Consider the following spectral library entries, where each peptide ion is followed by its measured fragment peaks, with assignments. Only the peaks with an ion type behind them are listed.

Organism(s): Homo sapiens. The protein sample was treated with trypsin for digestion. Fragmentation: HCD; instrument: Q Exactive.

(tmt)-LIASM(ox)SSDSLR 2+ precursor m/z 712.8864
112.087 (3) = imm R-NH3
158.092 (5) = y1-NH3
175.119 (25) = y1
230.170 (72) = tag ion
271.177 (3) = y2-NH3
288.201 (4) = y2
315.260 (16) = a1
343.255 (30) = b1
358.212 (3) = y3-NH3
375.235 (34) = y3
428.343 (15) = a2
456.339 (17) = b2
490.261 (2) = y4
527.375 (11) = b3
577.292 (6) = y5
586.415 (6) = a4
596.397 (2) = b4-H2O
614.411 (9) = b4
664.326 (5) = y6
680.886 (100) = precursor-CH4SO^2+
697.442 (5) = b5-CH4SO
747.366 (3) = y7-CH4SO
761.439 (3) = b5
784.480 (4) = b6-CH4SO
834.396 (8) = y8-CH4SO
905.434 (15) = y9-CH4SO
986.537 (14) = b8-CH4SO
1018.518 (18) = y10-CH4SO
1073.570 (5) = b9-CH4SO
Probability: 0.99

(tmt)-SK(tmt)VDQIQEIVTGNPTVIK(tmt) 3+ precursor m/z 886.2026
101.072 (2) = imm Q
171.113 (1) = internal PT-CO
181.097 (1) = internal PT-H2O
199.109 (2) = internal PT
201.124 (1) = internal VT
230.171 (34) = tag ion
258.110 (2) = internal QE
273.120 (2) = internal TGN
371.194 (2) = internal IQE
376.277 (41) = y1
393.768 (4) = y5^2+
444.782 (35) = b4^2+
489.361 (33) = y2
508.812 (20) = b5^2+
565.356 (18) = b6^2+
588.430 (17) = y3
629.384 (36) = b7^2+
685.396 (5) = b8-NH3^2+
689.480 (10) = y4
693.905 (100) = b8^2+
741.931 (4) = b9-NH3^2+
750.448 (40) = b9^2+
768.521 (2) = y5-H2O
773.528 (2) = b3
786.531 (48) = y5
799.983 (16) = b10^2+
841.496 (5) = b11-H2O^2+
850.503 (4) = b11^2+
870.498 (3) = b12-NH3^2+
888.557 (12) = b4
900.579 (7) = y6
936.037 (5) = b13^2+
957.597 (17) = y7
1016.615 (9) = b5
1058.646 (17) = y8
1129.703 (8) = b6
1157.715 (10) = y9
1386.801 (9) = b8
1499.879 (6) = b9
1871.051 (1) = b13
Probability: 0.99

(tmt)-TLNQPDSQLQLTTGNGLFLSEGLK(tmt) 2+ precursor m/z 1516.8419
230.170 (76) = tag ion
303.224 (8) = a1
331.218 (38) = b1
376.275 (73) = y1
444.300 (27) = b2
489.358 (8) = y2
530.347 (9) = a3
546.382 (85) = y3
558.347 (68) = b3
658.408 (43) = y4-NH3
675.416 (24) = y4
686.403 (100) = b4
762.459 (66) = y5
875.535 (33) = y6
898.484 (70) = b6
985.518 (10) = b7
1022.602 (35) = y7
1095.571 (8) = b8-H2O
1113.556 (32) = b8
1192.696 (24) = y9
1198.654 (8) = a9
1226.645 (23) = b9
1354.695 (23) = b10
1363.754 (23) = y11
1464.816 (13) = y12
1508.324 (8) = precursor-NH3^2+
1568.838 (10) = b12
1678.967 (9) = y14
Probability: 0.99